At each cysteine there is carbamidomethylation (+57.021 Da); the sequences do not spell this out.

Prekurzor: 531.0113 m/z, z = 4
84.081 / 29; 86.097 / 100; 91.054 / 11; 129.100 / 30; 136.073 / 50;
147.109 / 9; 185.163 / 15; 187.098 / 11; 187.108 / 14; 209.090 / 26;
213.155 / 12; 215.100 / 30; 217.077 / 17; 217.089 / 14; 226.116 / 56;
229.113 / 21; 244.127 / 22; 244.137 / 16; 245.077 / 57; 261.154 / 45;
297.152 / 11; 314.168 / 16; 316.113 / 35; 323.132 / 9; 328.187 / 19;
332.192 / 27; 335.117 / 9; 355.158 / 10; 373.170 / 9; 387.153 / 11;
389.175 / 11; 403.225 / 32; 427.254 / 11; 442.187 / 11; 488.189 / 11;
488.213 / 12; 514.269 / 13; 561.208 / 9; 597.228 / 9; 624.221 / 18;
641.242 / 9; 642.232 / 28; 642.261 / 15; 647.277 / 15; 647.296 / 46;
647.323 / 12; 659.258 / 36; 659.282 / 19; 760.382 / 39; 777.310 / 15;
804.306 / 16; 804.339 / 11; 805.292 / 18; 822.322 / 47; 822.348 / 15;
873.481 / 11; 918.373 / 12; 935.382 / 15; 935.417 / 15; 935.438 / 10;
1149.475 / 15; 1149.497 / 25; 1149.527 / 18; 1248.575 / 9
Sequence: KDEDGNYLVDVILDEAANK - 99%
Mods: none | Monoisotopic mass: 2120.0273 Da | Precursor mass error: -5.3 ppm | Share of listed intensity explained: 66% | Bonds covered: 12 of 18 | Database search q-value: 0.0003 | Source protein: 6-phosphogluconate dehydrogenase, decarboxylating (gnd, P00350) | Position in protein: 242-260 | Protein's organism: Escherichia coli
Fragment annotation: 261.154 (y2) | 332.192 (y3) | 403.225 (y4) | 647.296 (y6) | 760.382 (y7) | 244.127 (b2) | 373.170 (b3) | 659.258 (b6) | 822.322 (b7) | 935.417 (b8) | 1149.497 (b10) | 1248.575 (b11) | 129.100 (y1-H2O) | 226.116 (b2-H2O) | 355.158 (b3-H2O) | 641.242 (b6-H2O) | 642.232 (b6-NH3) | 804.306 (b7-H2O) | 805.292 (b7-NH3) | 918.373 (b8-NH3) | 187.108 (internal VD-CO) | 215.100 (internal VD) | 245.077 (internal DE) | 314.168 (internal VDV) | 316.113 (internal DEA) | 328.187 (internal LVD) | 427.254 (internal LVDV) | 84.081 (imm. K-NH3) | 86.097 (imm. L/I) | 136.073 (imm. Y)

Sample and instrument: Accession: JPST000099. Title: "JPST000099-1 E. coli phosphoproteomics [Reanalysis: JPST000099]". Species sampled: Escherichia coli. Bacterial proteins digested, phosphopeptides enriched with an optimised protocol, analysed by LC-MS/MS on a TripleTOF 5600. Sample conditions: extract: phosphopeptide enrichment. Digested with trypsin. Source instrument: TripleTOF 5600.